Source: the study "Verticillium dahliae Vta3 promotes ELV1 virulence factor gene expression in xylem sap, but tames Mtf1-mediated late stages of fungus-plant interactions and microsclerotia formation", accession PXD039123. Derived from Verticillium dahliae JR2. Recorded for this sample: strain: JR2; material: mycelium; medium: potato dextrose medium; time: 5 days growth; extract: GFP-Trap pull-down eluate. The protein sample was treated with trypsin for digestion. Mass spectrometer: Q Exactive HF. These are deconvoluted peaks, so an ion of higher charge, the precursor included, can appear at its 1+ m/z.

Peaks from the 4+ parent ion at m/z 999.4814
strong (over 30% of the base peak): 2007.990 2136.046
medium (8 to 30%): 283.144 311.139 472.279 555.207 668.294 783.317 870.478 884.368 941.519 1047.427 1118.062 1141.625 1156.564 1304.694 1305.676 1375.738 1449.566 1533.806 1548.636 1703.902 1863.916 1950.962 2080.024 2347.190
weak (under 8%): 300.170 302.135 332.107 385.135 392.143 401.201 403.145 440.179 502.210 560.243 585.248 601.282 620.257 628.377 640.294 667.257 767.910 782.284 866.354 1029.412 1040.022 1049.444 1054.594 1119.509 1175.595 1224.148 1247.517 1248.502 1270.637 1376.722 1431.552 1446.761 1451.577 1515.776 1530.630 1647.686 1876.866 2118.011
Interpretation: YFEDLDTYAESDVVIVGAGSC(cam)GLSAAYSLANQRPDLK
How sure: confident
Mods: carbamidomethylation on C21 | Formula: C175H268N44O61S | Error: +0.6 ppm | Backbone bonds with an ion: 28 of 36 | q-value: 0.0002 | Protein match: Thiamine thiazole synthase (thi4, U6EAH4) | Residues: 60-96 | Organism: Verticillium dahliae | Observed mass: 3993.896 Da | Residues the ladder does not order: Y1-F2, A9-E10, S11-D12, G22-L23, N31-Q32, P34-K37
Fragment matches: 472.279 (y(4)); 628.377 (y(5)); 870.478 (y(7)); 941.519 (y(8)); 1054.594 (y(9)); 1141.625 (y(10)); 1304.694 (y(11)); 1375.738 (y(12)); 1446.761 (y(13)); 1533.806 (y(14)); 1703.902 (y(16)); 1863.916 (y(17)); 1950.962 (y(18)); 2007.990 (y(19)); 1040.022 (y(20)^2); 2136.046 (y(21)); 1118.062 (y(22)^2); 1224.148 (y(24)^2); 311.139 (b(2)); 440.179 (b(3)); 555.207 (b(4)); 668.294 (b(5)); 783.317 (b(6)); 884.368 (b(7)); 1047.427 (b(8)); 1247.517 (b(10)); 1449.566 (b(12)); 1548.636 (b(13)); 1647.686 (b(14)); 1515.776 (y(14)-H2O); 2118.011 (y(21)-H2O); 866.354 (b(7)-H2O); 1029.412 (b(8)-H2O); 1431.552 (b(12)-H2O); 1530.630 (b(13)-H2O); 283.144 (a(2)); 640.294 (a(5)); 302.135 (int. SDV); 332.107 (int. ESD); 392.143 (int. FED); 401.201 (int. SDVV); 403.145 (int. AESD)